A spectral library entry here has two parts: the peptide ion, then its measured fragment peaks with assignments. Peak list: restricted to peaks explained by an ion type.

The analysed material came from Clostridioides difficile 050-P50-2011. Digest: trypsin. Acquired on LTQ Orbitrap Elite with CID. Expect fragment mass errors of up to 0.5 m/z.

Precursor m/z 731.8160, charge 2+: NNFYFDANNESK
229.18,0.081 <b2>
359.16,0.092 <b3-NH3>
376.18,0.446 <b3>
477.32,0.110 <y4>
522.24,0.121 <b4-NH3>
539.25,0.113 <b4>
591.30,0.138 <y5>
618.11,0.117 <y10^2>
658.28,0.076 <a5>
662.45,0.159 <y6>
669.44,0.083 <b5-NH3>
686.38,0.098 <b5>
777.42,0.452 <y7>
778.47,0.153 <y7 M+1>
872.53,0.088 <b7>
924.49,1.000 <y8>
925.43,0.263 <y8 M+1>
1087.58,0.764 <y9>
1088.60,0.463 <y9 M+1>
1234.62,0.234 <y10>
1235.58,0.191 <y10 M+1>
Conf.: 0.99

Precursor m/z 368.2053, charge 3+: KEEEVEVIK
147.07,0.083 <y1>
244.69,0.152 <y4^2>
260.12,0.105 <y2>
285.35,0.172 <y5-H2O^2>
294.25,0.287 <y5^2>
308.05,0.371 <b5^2>
422.32,0.138 <b7^2>
488.34,1.000 <y4>
489.32,0.131 <y4 M+1>
516.26,0.826 <b4>
517.25,0.133 <b4 M+1>
587.45,0.049 <y5>
615.38,0.237 <b5>
616.32,0.052 <b5 M+1>
744.36,0.077 <b6>
Conf.: 0.99

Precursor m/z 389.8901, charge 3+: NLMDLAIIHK
200.21,0.131 <a2>
228.12,0.068 <b2>
359.22,0.021 <b3>
405.50,0.100 <y7^2>
470.97,1.000 <y8^2>
527.51,0.117 <y9^2>
Conf.: 0.99